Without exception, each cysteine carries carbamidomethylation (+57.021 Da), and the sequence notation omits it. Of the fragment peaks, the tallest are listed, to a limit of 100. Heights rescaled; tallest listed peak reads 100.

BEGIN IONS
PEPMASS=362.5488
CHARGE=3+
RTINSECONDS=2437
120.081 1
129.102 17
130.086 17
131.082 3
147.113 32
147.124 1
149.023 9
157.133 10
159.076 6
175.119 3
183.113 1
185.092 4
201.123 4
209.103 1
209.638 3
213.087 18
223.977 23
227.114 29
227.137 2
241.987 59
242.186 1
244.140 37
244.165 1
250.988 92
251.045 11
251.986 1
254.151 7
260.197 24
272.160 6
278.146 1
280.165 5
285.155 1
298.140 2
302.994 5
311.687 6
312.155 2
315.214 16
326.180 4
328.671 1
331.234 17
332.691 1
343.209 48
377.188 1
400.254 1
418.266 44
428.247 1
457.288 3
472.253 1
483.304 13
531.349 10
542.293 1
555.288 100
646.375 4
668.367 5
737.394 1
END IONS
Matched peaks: 147.113 = y1 +K, 260.197 = y2 +I, 331.234 = y3 +A, 418.266 = y4 +S, 209.638 = y4 2+, 531.349 = y5 +L, 646.375 = y6 +D, 244.140 = b2 +SR, 343.209 = b3 +V, 555.288 = b5 +PD, 278.146 = b5 2+, 668.367 = b6 +L, 129.102 = y1-H2O, 130.086 = y1-NH3, 242.186 = y2-H2O, 400.254 = y4-H2O, 201.123 = y4-NH3 2+, 227.114 = b2-NH3, 326.180 = b3-NH3, 737.394 = b7-H2O, 315.214 = a3, 131.082 = int. SA-CO, 159.076 = int. SA, 185.092 = int. PD-CO, 213.087 = int. PD, 254.151 = int. LSA-H2O, 272.160 = int. LSA, 312.155 = int. VPD
Match: SRVPDLSAIK 99%
Mods: none
Error: +0.5 ppm
Intensity explained: 64%
Backbone bonds with an ion: 8 of 9
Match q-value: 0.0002
Measured neutral mass: 1084.625 Da
Residues whose order the peaks leave open: S1-R2

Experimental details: Organism of origin: Mycobacterium tuberculosis TBR27. The sample: material: inner membrane domain fraction; medium: Middlebrook 7H9 with OADC. Digestion was done with trypsin. For these measurements the instrument was Q Exactive.